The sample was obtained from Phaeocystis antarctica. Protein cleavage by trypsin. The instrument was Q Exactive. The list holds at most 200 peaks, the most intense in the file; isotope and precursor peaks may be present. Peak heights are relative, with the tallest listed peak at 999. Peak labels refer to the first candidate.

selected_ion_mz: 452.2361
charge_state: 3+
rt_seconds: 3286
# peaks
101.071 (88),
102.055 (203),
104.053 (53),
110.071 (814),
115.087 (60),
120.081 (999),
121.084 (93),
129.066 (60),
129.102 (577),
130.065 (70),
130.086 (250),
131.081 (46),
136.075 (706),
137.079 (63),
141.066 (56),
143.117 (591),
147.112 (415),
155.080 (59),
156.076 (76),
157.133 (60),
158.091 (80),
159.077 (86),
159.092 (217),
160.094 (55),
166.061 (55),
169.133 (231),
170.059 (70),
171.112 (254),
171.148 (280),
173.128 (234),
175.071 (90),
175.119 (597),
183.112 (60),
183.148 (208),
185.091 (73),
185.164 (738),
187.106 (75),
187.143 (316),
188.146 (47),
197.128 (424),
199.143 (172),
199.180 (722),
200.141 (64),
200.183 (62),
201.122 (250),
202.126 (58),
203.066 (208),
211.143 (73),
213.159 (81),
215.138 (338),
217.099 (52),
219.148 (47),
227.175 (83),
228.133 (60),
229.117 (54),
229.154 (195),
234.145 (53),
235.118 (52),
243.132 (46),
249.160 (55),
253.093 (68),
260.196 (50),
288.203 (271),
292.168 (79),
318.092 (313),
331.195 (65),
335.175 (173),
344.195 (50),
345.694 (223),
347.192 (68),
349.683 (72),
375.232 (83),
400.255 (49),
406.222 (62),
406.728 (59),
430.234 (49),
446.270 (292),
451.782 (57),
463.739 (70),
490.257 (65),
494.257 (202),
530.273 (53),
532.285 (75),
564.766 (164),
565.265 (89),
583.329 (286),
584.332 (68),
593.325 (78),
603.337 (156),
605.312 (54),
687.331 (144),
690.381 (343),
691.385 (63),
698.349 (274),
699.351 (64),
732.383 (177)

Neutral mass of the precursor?
It comes to 1353.686 Da, via (m/z − 1.00728) × 3.

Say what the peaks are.
110.071 imm(H), 158.091 y1-NH3, 175.119 y1, 199.180 a2, 200.183 a2 13C, 227.175 b2, 292.168 y5++, 318.092 SDD internal, 349.683 y6++, 406.222 y7++, 406.728 y7++ 13C, 446.270 y4, 463.739 y8++, 564.766 y10++, 565.265 y10++ 13C, 583.329 y5, 584.332 y5 13C, 698.349 y6, 699.351 y6 13C

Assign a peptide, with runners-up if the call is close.
LLSDDLDHSLAR
Probability correct: 99%

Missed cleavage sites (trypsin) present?
No missed sites.